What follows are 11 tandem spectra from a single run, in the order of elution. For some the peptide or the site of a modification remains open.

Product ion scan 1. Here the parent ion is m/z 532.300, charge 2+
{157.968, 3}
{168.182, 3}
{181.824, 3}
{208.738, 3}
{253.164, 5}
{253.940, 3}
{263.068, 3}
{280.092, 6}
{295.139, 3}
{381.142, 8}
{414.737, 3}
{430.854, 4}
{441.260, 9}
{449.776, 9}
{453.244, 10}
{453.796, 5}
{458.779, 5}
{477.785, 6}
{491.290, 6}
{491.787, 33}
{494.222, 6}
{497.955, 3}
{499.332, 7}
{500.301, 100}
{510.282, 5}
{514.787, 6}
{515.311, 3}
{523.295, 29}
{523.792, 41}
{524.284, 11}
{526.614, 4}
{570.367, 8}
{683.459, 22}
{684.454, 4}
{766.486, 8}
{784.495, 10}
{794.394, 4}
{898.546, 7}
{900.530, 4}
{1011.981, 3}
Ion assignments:
  523.792 parent-NH3++
  523.295 parent-H2O++
  683.459 b6
  784.495 b7
  449.776 b8++
  441.260 b8-NH3++
  570.367 b5
  381.142 y3
  766.486 b7-H2O
  499.332 b4
  898.546 b8
  280.092 y2
  494.222 y4
  253.164 b2-NH3
  794.394 y7
  263.068 y2-NH3
Candidate: IRTKALTNM[+15.9949]
Estimated confidence: 0.99
Elemental formula: C44H82N14O14S | Order not fixed by the main ion series: I1-R2, T3-K4

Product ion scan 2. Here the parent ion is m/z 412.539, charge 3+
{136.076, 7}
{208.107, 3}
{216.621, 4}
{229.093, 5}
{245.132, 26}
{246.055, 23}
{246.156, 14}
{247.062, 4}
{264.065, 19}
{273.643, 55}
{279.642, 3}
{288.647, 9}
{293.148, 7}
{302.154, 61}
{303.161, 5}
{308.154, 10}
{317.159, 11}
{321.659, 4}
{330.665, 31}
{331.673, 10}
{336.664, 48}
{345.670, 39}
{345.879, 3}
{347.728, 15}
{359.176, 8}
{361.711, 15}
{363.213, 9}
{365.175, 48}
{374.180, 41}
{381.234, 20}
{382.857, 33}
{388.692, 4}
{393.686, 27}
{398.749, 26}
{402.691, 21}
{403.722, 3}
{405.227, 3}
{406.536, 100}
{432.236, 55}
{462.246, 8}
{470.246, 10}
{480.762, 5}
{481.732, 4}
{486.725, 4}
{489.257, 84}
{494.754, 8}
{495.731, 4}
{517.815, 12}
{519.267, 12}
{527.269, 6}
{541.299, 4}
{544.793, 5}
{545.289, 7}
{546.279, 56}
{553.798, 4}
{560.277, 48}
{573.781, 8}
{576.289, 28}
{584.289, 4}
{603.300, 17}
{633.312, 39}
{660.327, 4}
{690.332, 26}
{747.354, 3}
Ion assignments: none made
Candidate: unidentified

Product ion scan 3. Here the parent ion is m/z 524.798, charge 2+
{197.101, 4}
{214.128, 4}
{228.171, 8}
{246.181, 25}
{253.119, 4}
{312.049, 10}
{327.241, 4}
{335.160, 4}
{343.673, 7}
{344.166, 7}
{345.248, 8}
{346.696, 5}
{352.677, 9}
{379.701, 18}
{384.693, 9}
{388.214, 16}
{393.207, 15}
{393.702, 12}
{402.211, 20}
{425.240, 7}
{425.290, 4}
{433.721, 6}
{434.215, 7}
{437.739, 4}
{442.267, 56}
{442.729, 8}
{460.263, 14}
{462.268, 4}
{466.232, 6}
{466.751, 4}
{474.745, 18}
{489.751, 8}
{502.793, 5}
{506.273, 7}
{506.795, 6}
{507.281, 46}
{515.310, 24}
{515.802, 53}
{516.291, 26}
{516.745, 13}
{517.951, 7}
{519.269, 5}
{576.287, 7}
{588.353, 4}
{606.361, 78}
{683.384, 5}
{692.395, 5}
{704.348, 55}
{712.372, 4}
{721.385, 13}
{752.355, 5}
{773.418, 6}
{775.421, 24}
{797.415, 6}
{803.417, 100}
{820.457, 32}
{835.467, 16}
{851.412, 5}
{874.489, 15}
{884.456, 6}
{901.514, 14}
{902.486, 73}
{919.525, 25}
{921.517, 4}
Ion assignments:
  803.417 b8
  902.486 b9
  704.348 b7
  516.291 parent-NH3++
  246.181 y2
  775.421 a8
  402.211 b8++
  835.467 y8
  393.207 b8-H2O++
  874.489 a9
  393.702 b8-NH3++
  352.677 b7++
  345.248 y3
  344.166 b7-NH3++
  343.673 b7-H2O++
  576.287 b6
  519.269 b5
  197.101 b2-NH3
  214.128 b2
Candidate: GRGTFGQVVK
Estimated confidence: 0.95
Elemental formula: C46H77N15O13 | Order not fixed by the main ion series: G1-R2, G3-F5
Likely interfering peptide: KVVDPFSKK, charge 2, m/z 524.31; its peaks: b2 228.171, b3 327.241, b4 442.267, y5 606.361, y6 721.385, b7 773.418, y7 820.457, b8 901.514, y8 919.525

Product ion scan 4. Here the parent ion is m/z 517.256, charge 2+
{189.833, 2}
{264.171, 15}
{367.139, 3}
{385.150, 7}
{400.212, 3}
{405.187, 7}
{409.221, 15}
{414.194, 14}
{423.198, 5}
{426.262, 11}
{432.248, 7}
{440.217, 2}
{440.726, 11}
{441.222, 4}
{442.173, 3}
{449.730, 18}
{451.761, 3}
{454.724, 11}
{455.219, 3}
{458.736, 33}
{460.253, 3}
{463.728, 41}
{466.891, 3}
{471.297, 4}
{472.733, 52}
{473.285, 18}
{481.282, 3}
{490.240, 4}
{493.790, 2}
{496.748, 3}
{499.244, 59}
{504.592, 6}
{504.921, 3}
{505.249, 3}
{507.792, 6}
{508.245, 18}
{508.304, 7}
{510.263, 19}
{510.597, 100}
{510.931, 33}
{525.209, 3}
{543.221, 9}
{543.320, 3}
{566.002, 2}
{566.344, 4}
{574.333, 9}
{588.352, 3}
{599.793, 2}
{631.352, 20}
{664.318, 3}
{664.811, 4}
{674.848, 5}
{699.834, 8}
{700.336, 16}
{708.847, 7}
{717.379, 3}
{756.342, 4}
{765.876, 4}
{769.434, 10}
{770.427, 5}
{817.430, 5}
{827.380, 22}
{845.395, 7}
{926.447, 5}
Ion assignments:
  472.733 b9++
  463.728 b9-H2O++
  827.380 b8-H2O
  631.352 y7
  473.285 y5
  508.245 parent-H2O++
  409.221 y8++
  414.194 b8-H2O++
  543.221 b5-H2O
  574.333 y6
  385.150 b3-H2O
  845.395 b8
  423.198 b8++
  817.430 y8
  926.447 b9-H2O
  756.342 b7-H2O
  442.173 b4-H2O
  400.212 y8-H2O++
Candidate: ESWGTGRAVA
Estimated confidence: 0.99
Elemental formula: C44H68N14O15 | Order not fixed by the main ion series: E1-S2, G6-A8

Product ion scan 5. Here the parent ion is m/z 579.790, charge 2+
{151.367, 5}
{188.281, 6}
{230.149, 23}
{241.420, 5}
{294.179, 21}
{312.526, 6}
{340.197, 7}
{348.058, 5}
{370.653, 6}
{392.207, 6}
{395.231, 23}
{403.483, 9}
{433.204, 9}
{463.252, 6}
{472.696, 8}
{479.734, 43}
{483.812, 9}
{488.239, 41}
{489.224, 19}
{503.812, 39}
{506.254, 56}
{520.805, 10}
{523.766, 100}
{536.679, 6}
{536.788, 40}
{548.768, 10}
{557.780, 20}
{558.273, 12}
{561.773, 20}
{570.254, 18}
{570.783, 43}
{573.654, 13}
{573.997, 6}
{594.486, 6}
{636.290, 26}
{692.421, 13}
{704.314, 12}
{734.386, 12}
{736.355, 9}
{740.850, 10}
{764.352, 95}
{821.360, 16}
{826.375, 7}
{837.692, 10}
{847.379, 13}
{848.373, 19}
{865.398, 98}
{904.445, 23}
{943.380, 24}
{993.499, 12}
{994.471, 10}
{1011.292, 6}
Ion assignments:
  865.398 b7
  764.352 b6
  506.254 y4-NH3
  570.783 parent-H2O++
  488.239 b8-H2O++
  636.290 b5
  230.149 internal TK
  395.231 y3
  294.179 y2
  848.373 b7-NH3
  489.224 b4
  847.379 b7-H2O
  993.499 b8
  433.204 b7++
  736.355 a6
Candidate: TRCQFQTKF
Estimated confidence: 0.90
Elemental formula: C51H79N15O14S | Order not fixed by the main ion series: T1-Q4

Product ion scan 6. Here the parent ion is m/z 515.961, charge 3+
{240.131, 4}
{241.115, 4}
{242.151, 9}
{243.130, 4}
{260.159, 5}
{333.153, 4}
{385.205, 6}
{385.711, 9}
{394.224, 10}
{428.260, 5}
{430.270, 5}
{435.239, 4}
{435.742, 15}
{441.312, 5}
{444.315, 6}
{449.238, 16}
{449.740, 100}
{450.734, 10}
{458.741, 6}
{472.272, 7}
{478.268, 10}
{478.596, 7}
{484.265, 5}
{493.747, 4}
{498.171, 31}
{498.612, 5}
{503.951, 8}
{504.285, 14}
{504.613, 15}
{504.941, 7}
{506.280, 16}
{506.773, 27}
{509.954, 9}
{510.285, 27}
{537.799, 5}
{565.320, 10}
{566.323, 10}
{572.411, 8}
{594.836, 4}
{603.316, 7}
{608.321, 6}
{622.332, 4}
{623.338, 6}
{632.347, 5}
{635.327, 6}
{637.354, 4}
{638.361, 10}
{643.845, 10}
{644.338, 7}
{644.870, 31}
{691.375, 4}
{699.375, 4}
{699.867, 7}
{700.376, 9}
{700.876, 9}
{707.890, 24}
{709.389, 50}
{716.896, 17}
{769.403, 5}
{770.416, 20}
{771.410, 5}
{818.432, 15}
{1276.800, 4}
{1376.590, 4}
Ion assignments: none made
Candidate: no confident match

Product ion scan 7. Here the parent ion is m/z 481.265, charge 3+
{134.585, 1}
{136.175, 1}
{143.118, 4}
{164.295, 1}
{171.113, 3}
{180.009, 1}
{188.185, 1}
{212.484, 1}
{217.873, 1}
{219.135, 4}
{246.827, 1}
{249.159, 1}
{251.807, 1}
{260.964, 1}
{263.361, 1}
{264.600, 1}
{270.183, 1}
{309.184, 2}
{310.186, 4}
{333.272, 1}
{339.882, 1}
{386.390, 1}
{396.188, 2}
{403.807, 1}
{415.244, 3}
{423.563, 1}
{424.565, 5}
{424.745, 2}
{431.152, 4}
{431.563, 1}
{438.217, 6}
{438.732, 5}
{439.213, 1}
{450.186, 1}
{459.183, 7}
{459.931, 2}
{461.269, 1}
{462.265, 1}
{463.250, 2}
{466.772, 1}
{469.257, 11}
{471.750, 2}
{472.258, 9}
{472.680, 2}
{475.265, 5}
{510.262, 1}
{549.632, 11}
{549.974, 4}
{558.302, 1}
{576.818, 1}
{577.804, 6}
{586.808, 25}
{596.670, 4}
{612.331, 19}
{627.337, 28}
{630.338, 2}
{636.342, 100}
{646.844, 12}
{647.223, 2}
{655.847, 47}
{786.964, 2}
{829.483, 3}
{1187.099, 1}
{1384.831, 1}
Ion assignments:
  636.342 y12++
  655.847 b13++
  627.337 y12-H2O++
  586.808 y11++
  612.331 b12++
  646.844 b13-H2O++
  577.804 y11-H2O++
  475.265 parent-H2O+++
  424.565 y12+++
  219.135 y2
  143.118 a2
  171.113 b2
  466.772 b9++
  576.818 b11++
  558.302 y10++
  270.183 b3
  510.262 y5
Candidate: GIVGKYGTRYGASL
Estimated confidence: 0.99
Elemental formula: C65H104N18O19 | Order not fixed by the main ion series: G1-I2, K5-R9, Y10-G11

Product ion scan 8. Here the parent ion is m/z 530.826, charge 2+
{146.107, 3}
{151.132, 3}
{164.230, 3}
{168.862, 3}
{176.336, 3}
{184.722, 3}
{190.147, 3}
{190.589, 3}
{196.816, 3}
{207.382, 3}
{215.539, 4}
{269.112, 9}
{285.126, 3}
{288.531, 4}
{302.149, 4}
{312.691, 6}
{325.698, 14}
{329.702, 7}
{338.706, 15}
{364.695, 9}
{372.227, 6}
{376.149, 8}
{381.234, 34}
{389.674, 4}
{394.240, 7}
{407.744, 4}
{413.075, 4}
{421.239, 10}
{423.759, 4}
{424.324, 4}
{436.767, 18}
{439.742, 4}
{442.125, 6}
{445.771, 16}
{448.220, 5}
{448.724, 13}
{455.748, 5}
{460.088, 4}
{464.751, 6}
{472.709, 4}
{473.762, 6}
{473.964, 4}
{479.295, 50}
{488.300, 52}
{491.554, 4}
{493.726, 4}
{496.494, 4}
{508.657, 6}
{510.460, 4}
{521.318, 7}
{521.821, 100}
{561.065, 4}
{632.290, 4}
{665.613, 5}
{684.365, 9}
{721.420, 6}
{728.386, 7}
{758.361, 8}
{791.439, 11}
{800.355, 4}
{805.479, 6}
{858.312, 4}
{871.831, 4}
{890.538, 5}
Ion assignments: none made
Candidate: unknown

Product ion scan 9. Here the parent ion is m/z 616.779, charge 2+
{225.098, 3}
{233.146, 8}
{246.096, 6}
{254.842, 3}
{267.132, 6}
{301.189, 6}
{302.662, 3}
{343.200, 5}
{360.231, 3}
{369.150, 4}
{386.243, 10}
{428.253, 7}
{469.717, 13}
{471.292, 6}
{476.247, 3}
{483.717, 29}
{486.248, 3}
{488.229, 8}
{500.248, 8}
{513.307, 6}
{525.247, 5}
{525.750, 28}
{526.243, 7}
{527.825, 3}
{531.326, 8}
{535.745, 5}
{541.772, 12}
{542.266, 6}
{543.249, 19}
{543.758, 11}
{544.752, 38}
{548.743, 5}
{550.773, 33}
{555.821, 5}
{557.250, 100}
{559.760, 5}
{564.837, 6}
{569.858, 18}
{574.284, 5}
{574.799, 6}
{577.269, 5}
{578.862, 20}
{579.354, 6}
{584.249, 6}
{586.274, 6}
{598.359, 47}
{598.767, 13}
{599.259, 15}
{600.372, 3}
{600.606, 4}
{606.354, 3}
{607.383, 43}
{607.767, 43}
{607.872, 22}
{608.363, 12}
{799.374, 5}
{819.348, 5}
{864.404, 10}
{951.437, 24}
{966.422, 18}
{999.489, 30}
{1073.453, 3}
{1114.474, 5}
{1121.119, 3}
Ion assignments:
  557.250 b9++
  607.767 parent-H2O++
  544.752 y8++
  483.717 b8++
  951.437 y7
  966.422 b8
  864.404 y6
  267.132 y2
  819.348 b7
  548.743 b9-NH3++
  535.745 y8-H2O++
  577.269 y4
  369.150 b4
Candidate: GSHSMRYFFT
Estimated confidence: 0.98
Elemental formula: C56H77N15O15S | Order not fixed by the main ion series: G1-S2, M5-R6

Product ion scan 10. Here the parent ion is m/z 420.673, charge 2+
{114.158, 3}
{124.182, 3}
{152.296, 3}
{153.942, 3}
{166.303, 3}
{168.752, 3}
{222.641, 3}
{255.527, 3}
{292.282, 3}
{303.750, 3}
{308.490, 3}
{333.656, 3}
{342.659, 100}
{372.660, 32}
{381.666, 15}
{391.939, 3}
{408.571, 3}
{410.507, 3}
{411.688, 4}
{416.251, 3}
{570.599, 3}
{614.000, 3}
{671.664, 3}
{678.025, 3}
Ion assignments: none made
Candidate: no confident match

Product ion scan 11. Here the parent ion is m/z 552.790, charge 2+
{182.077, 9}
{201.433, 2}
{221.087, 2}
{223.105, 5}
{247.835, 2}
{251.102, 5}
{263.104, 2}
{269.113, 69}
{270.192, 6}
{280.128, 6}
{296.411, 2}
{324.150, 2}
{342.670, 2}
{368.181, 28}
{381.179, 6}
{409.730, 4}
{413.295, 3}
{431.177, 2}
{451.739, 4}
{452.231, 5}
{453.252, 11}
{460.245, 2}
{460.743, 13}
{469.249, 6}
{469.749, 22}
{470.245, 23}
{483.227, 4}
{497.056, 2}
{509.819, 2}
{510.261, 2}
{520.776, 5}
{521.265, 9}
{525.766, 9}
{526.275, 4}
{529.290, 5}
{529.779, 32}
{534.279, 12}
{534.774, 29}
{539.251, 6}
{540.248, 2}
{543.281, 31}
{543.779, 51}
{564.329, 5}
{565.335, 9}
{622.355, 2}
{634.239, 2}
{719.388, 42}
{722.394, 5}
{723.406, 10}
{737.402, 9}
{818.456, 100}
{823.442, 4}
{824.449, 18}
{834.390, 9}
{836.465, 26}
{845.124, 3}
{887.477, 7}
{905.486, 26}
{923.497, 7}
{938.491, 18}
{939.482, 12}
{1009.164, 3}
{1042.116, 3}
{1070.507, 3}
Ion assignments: none made
Candidate: unassigned

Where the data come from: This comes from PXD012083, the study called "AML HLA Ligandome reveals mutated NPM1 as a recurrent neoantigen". The sample was obtained from Homo sapiens. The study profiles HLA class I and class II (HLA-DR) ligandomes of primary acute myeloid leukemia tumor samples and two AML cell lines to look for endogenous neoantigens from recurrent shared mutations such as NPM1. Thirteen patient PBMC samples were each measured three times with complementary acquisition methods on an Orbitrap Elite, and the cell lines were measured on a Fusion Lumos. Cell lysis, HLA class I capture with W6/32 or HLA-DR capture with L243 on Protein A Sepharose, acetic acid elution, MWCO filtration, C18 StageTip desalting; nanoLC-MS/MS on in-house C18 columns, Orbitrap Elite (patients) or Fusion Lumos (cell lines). Sample conditions: material: peripheral blood mononuclear cells; clinical group: acute myeloid leukemia; extract: HLA-bound peptides (immunoprecipitation). Protease treatment was omitted before the peptides were measured. Note that fragmentation was by CID.